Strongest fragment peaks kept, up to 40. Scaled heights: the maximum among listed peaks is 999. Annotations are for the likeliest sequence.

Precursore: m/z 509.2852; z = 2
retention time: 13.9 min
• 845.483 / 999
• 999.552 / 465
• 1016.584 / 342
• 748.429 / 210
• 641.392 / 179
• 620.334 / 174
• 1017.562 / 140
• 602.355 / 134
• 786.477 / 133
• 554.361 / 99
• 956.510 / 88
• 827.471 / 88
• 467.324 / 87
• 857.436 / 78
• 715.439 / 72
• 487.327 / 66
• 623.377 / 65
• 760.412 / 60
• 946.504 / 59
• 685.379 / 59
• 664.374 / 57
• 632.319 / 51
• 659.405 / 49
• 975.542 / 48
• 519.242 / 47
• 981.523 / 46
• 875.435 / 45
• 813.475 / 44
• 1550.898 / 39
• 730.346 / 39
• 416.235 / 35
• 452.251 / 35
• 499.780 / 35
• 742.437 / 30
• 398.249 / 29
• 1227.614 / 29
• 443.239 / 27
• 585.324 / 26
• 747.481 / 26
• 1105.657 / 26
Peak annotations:
y5 620.334
y6 748.429
y7 845.483
b8 813.475
y7-H2O 827.471
p 1017.562
int PKKL 467.324
int PKKLS 554.361
int PKKLSS 641.392
Ranked matches:
1) ATPKKLSSW (strong)
2) ATPKGSSLRT (very weak)
More than one peptide fits the precursor and some of the fragments.
Theoretical neutral mass: 1016.5655 Da | Protein match: Splicing factor 3B subunit 1 (SF3B1, O75533) | Neutral mass: 1016.556 Da | Residues whose order the peaks leave open: A1-T2, K5-S8

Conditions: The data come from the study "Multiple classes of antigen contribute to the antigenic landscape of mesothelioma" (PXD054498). Species: Homo sapiens. Sample details: material: pleural effusion cells; clinical group: epithelioid malignant pleural mesothelioma; extract: HLA class I peptides (W6/32 immunoprecipitation). Note that the peptides were measured with no protease digestion. The measurements were made on Bruker Daltonics timsTOF series.